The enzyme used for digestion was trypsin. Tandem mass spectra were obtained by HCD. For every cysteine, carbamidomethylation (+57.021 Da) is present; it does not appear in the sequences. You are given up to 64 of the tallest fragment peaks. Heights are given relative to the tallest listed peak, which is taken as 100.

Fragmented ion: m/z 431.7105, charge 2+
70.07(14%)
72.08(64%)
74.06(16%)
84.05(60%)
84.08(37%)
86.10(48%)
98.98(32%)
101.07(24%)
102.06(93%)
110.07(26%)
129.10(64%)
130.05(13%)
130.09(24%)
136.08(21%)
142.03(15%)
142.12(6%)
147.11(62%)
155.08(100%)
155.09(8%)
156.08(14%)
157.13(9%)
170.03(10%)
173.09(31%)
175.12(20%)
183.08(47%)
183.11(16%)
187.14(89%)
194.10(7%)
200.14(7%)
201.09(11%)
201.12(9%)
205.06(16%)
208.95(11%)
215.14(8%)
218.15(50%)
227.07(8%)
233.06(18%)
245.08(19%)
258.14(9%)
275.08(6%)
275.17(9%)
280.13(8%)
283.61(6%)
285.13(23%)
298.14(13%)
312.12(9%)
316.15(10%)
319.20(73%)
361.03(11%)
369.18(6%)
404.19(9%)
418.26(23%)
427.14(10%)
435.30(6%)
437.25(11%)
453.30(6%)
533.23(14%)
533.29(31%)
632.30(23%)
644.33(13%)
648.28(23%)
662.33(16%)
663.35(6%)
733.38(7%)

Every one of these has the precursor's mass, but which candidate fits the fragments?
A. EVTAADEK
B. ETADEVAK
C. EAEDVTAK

Candidate C.

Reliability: 0.99
Fragment ions:
72.08,imm(V)
74.06,imm(T)
84.05,imm(E-H2O)
84.08,imm(K-NH3)
102.06,a1
129.10,y1-H2O
130.09,y1-NH3
147.11,y1
173.09,a2
183.08,b2-H2O
200.14,y2-H2O
201.09,b2
201.12,y2-NH3
218.15,y2
258.14,y5-H2O 2+
298.14,int(DVT-H2O)
312.12,b3-H2O
316.15,int(DVT)
319.20,y3
418.26,y4
427.14,b4-H2O
533.29,y5
644.33,y6-H2O
662.33,y6
733.38,y7